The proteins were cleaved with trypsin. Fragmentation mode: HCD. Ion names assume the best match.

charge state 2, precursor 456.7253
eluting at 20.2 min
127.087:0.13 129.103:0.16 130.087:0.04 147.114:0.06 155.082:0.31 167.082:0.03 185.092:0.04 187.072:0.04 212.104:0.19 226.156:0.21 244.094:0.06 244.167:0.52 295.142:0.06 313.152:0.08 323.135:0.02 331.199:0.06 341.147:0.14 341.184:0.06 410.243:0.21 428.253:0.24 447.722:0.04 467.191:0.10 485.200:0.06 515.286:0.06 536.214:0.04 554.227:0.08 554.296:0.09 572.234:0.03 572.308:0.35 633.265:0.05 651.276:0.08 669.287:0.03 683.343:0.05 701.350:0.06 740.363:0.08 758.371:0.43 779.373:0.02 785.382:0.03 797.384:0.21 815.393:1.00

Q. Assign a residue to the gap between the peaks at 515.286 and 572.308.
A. Here the gap is 57.022, a match for glycine (G) with its residue mass of 57.021.

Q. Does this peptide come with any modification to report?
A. Nope.

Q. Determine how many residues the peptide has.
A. 10 residues in total.

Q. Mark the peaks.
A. 147.114 y1, 244.167 y2, 331.199 y3, 428.253 y4, 515.286 y5, 572.308 y6, 701.350 y7, 758.371 y8, 815.393 y9, 155.082 b2, 212.104 b3, 341.147 b4, 485.200 b6, 669.287 b8, 129.103 y1-H2O, 130.087 y1-NH3, 226.156 y2-H2O, 410.243 y4-H2O, 554.296 y6-H2O, 683.343 y7-H2O, 740.363 y8-H2O, 797.384 y9-H2O, 323.135 b4-H2O, 467.191 b6-H2O, 651.276 b8-H2O, 127.087 a2, 313.152 a4, 447.722 parent-H2O(2+), 167.082 int. SP-H2O, 185.092 int. SP, 187.072 int. GE, 244.094 int. GGE

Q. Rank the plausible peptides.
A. PGGEGSPSPK
Est. probability: 99%
Other possibilities: none

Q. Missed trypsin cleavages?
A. No.

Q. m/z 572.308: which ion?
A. The identity of the m/z 572.308 peak is y6: the last 6 residues (GSPSPK), charge 1+.

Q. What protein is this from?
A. Serine/threonine-protein kinase PAK 6 (PAK6, Q9NQU5), residues 241 to 250.

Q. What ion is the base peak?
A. That's y9 at m/z 815.393, in other words the last 9 residues (GGEGSPSPK), charge 1+.